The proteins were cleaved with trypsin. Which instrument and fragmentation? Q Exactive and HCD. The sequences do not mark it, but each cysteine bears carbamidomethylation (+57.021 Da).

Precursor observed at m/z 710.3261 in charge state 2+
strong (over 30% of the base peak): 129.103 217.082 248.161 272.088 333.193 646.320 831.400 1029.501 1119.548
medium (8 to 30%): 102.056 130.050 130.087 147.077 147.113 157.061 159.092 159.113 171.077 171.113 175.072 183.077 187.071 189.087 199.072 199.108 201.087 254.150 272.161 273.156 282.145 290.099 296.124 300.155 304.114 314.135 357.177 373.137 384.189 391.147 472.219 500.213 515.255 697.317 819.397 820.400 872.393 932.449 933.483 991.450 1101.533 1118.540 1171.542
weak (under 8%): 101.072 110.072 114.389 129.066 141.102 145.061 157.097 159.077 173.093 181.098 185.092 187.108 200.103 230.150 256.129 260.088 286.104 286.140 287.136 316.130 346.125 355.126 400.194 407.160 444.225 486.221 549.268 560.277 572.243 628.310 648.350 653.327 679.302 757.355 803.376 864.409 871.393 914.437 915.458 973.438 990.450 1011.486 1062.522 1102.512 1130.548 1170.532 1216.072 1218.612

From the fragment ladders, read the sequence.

Since the precursor at m/z 710.3261 has charge 2+, its neutral mass is 1418.638 Da.

Start at 19.018 (water plus a proton) and follow the y series from the C-terminus:
y1 147.113: +128.095 = K
y2 333.193: +186.080 = W
y4 549.268: +216.075 = a gap, perhaps D + T, or E + S
y5 646.320: +97.052 = P
y7 831.400: +185.080 = a gap, perhaps A + N, or G + Q
y8 932.449: +101.049 = T
y9 1029.501: +97.052 = P
y10 1130.548: +101.047 = T
Remainder from the last y ion to MH+: 289.10 = residues left unassigned

b series | from N-terminus | start H+ (1.007):
b2 175.072: +174.065 = maybe S + S
b3 290.099: +115.027 = D
b4 391.147: +101.048 = T

The steps fix [174.065]DTPT[185.080]P[216.075]WK, where a mass stands for residues that they leave open.

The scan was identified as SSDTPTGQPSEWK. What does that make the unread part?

The gap of 174.065 is SS, calculated 174.064.
The gap of 185.080 is GQ, calculated 185.080.
The gap of 216.075 is SE, calculated 216.075.
Whole peptide: calculated 1418.631 Da, measured 1418.638.

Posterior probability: 99%
Marked peaks:
  646.320 y5
  1029.501 y9
  272.088 b3-H2O
  217.082 int DT
  333.193 y2
  129.103 y1-H2O
  831.400 y7
  147.113 y1
  175.072 b2
  932.449 y8
  290.099 b3
  147.077 a2
  384.189 int PTGQ
  282.145 int TPT-H2O
  157.061 b2-H2O
  300.155 int TPT
  130.087 y1-NH3
  515.255 y9^2
  357.177 int TPTG
  391.147 b4
  314.135 int DTP
  199.108 int TP
  189.087 int DT-CO
  304.114 int SDT
  159.092 immonium W
  171.113 int TP-CO
  500.213 int PSEW
  373.137 b4-H2O
  296.124 int DTP-H2O
  102.056 immonium E
  199.072 int DT-H2O
  628.310 y5-H2O
  286.104 int SDT-H2O
  757.355 y6-NH3
  1011.486 y9-H2O
  549.268 y4
  159.077 int TG
  444.225 y3-H2O
  185.092 int PS
  101.072 immonium Q
  914.437 y8-H2O
  181.098 int TP-H2O
  1130.548 y10
  256.129 int PTG
  316.130 int EW
  287.136 int TGQ
  157.097 int PS-CO